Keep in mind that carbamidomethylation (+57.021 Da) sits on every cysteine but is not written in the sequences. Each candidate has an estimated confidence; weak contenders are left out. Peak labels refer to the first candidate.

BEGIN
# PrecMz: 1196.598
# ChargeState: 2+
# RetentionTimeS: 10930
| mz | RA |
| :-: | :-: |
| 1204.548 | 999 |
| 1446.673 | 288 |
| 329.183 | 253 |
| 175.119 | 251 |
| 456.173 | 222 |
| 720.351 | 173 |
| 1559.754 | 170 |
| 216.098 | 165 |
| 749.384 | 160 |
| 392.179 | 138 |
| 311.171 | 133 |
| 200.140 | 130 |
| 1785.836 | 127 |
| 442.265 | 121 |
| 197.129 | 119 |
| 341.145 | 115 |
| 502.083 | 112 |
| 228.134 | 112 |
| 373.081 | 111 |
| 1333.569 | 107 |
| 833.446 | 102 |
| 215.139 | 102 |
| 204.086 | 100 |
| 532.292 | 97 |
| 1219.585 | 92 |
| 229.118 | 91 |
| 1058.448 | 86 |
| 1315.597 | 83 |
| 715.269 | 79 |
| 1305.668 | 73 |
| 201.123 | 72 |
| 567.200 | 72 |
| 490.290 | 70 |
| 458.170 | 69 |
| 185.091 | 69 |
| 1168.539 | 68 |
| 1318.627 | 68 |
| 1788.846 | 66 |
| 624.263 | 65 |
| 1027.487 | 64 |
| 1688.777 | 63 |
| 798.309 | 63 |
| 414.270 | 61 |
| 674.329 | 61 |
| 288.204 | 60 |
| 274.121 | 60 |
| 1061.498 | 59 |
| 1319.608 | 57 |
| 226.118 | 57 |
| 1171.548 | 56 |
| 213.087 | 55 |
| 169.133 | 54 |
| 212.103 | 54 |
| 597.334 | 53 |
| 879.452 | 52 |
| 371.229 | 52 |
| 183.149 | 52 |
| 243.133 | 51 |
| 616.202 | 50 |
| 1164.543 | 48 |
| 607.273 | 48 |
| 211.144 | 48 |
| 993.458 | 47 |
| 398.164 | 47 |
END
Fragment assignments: y4 (490.290); y6 (749.384); y10 (1204.548); y11 (1333.569); y12 (1446.673); y13 (1559.754); b2 (215.139); b3 (329.183); b4 (442.265); b6 (720.351); b7 (833.446); y3-H2O (371.229); y11-H2O (1315.597); b2-H2O (197.129); b3-H2O (311.171); b15-H2O (1785.836); a4 (414.270); internal-PD-CO (185.091); internal-NI-CO (200.140); internal-VT (201.123); internal-PD (213.087); internal-TN (216.098); internal-NI (228.134); internal-DI (229.118); internal-LE (243.133); internal-PDQ (341.145); internal-IYD (392.179); internal-PDQD (456.173); internal-PDQDC (616.202); internal-PDQDCV (715.269)
Candidate: LTNIYDILLEPDQDCVTEIK (0.99)
PTMs: only the fixed ones
Monoisotopic mass: 2391.1879 Da
Share of listed intensity explained: 65%
Bond coverage: 10 of 19
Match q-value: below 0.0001
Order taken from the database: L1-T2, Y5-D6, P11-D14, C15-V16, T17-K20

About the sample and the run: The sample originates from Schistosoma mansoni. Protease: trypsin.